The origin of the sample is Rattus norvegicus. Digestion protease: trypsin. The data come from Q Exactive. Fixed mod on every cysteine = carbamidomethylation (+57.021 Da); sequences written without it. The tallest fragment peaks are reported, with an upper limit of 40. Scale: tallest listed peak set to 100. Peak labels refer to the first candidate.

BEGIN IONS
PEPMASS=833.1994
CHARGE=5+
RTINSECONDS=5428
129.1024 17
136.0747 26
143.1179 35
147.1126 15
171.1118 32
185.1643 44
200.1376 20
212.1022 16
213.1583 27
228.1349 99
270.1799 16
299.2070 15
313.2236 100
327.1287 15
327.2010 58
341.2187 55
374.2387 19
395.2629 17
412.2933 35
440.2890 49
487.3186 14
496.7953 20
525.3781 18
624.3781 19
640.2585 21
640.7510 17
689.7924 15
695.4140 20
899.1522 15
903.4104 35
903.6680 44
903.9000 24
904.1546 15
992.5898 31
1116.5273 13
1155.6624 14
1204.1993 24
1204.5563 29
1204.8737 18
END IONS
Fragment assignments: 129.1024 [y(1)-H2O], 136.0747 [imm(Y)], 143.1179 [a(2)], 147.1126 [y(1)], 171.1118 [b(2)], 185.1643 [internal IV-CO], 200.1376 [a(3)], 212.1022 [internal PN], 213.1583 [internal IV], 228.1349 [b(3)], 270.1799 [internal GIV], 313.2236 [a(4)], 327.1287 [internal PND], 327.2010 [internal GGIV], 341.2187 [b(4)], 374.2387 [y(3)], 412.2933 [a(5)], 440.2890 [b(5)], 487.3186 [y(4)], 496.7953 [y(9)++], 624.3781 [y(5)], 695.4140 [y(6)], 992.5898 [y(9)], 1116.5273 [y(18)++], 1155.6624 [y(10)]
Best match: LGGIVLPNDGQCHLENNVYTM(ox)SHYYDYPSIAHLVQK (prob. 90%)
Formula: C185H277N49O57S2
Theoretical neutral mass: 4160.9724 Da
Mass error: -2.8 ppm
Intensity explained: 72%
Taxon: Rattus norvegicus
Precursor neutral mass: 4160.961 Da